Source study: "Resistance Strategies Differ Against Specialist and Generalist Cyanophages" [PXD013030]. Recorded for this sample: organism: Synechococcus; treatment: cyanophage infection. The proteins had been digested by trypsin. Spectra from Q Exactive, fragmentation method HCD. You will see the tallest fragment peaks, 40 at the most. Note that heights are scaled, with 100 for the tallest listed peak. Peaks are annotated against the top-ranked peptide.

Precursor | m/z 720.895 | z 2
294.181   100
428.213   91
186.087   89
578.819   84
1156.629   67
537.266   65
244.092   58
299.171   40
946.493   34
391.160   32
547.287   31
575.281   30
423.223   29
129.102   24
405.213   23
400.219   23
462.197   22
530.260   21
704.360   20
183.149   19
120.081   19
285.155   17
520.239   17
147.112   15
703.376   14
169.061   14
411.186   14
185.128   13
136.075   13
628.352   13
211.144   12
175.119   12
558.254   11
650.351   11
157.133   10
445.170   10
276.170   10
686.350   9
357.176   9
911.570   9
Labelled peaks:
* 169.061 = b2-NH3
* 175.119 = y1
* 186.087 = b2
* 285.155 = b3
* 357.176 = int. INE
* 428.213 = int. INEA
* 578.819 = y11 2+
* 628.352 = y12 2+
* 946.493 = y9
* 1156.629 = y11
Proposed peptide: GQVPLGSINEAISR (favoured, 75%)